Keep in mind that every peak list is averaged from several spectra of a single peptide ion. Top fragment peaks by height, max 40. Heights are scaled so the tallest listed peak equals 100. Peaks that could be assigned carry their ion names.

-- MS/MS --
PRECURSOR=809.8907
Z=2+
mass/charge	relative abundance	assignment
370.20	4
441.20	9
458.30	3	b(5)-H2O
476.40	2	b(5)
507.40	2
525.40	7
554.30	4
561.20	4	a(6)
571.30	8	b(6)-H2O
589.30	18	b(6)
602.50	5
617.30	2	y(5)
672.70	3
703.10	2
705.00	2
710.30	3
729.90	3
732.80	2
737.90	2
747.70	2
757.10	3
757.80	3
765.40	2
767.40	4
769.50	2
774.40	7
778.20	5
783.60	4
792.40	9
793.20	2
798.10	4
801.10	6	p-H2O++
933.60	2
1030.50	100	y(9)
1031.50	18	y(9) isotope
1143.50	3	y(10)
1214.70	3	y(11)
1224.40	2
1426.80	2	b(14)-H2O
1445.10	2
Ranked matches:
  SLGM(+15.99)AIPSNDEEAIR: 99%
Modifications: oxidation on M4
Formula: C66H111N19O26S
Calculated monoisotopic mass: 1617.7668 Da
Matched intensity: 63%
Protein match: Calcium-transporting ATPase 1 (pmr1, O59868)
Protein positions: 559-573
Species: Schizosaccharomyces pombe
Residues whose order the peaks leave open: S1-M4, P7-D10, E11-R15

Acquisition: Source organism: Schizosaccharomyces pombe. The data were collected using CID fragmentation. Fragment tolerance: 0.5 m/z.